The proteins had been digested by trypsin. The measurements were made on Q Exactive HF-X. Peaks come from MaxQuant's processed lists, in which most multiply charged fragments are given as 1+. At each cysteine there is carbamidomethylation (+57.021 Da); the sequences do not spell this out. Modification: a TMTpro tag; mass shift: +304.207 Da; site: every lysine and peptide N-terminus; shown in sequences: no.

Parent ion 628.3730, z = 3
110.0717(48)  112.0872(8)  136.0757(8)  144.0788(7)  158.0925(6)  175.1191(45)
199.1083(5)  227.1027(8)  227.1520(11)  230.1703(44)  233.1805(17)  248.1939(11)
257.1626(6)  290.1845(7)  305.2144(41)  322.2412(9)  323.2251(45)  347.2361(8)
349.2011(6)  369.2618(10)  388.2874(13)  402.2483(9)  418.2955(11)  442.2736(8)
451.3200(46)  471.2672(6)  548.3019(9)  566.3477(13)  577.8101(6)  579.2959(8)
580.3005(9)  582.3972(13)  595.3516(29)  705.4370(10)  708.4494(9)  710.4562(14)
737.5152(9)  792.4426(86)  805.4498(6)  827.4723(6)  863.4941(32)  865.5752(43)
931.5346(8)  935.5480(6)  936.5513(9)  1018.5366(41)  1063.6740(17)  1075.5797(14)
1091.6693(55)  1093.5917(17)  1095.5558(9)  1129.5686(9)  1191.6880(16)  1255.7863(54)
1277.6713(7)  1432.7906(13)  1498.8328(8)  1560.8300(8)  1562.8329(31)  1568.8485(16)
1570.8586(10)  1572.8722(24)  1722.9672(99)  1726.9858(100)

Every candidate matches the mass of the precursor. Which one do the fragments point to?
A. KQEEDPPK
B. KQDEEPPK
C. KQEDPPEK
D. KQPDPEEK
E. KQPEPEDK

Choose E, KQPEPEDK. Matched b and y ions stand at 6 for A, 6 for B, 6 for C, 6 for D and 9 for E.

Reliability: secure
Peak labels:
tag ion: 305.21
b1(2+): 369.26
y1: 451.32
y2: 566.35
b1: 737.52
y4: 792.44
b2: 865.58
y6: 1018.54
a4: 1063.67
b4: 1091.67
y7-17: 1129.57
b7: 1432.79